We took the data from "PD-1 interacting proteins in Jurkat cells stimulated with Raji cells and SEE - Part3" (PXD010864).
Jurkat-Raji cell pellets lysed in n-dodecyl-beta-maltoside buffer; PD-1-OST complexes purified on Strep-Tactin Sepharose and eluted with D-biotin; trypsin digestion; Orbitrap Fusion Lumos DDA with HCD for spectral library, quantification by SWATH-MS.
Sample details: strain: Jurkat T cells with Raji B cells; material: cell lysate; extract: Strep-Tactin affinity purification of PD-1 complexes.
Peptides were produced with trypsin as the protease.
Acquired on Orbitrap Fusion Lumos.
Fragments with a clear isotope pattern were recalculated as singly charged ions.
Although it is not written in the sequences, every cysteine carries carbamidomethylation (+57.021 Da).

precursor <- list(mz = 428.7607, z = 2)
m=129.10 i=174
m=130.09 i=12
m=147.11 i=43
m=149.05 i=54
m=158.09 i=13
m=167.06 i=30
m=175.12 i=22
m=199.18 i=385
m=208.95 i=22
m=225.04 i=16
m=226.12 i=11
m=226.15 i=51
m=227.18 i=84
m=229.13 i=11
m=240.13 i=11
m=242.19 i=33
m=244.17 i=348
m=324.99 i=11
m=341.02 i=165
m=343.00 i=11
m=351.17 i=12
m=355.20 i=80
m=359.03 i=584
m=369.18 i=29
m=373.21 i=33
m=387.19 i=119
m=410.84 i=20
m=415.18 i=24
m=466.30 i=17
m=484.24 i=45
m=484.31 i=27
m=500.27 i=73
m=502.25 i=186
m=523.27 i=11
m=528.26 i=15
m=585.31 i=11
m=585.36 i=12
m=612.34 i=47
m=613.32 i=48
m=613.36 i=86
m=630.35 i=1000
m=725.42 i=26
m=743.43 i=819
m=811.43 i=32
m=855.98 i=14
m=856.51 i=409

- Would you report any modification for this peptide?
  Modifications to report: none.

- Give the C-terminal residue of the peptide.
  K, lysine.

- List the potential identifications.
  ILKEEPK, probability 99%

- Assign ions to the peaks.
  129.10 is y1-H2O, 130.09 is y1-NH3, 147.11 is y1, 199.18 is a2, 226.15 is y2-H2O, 227.18 is b2, 242.19 is int. LK, 244.17 is y2, 355.20 is y3-H2O, 369.18 is int. KEE-H2O, 373.21 is y3, 387.19 is int. KEE, 466.30 is b4-H2O, 484.24 is y4-H2O, 484.31 is b4, 500.27 is int. LKEE, 502.25 is y4, 585.36 is a5, 612.34 is y5-H2O, 613.32 is y5-NH3, 613.36 is b5, 630.35 is y5, 725.42 is y6-H2O, 743.43 is y6, 856.51 is precursor

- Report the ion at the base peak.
  Peak at m/z 630.35, assigned y5: the last 5 residues (KEEPK), charge 1+.

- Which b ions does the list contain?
  b2, b4 and b5.

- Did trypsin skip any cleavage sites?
  The peptide has 1, after K3.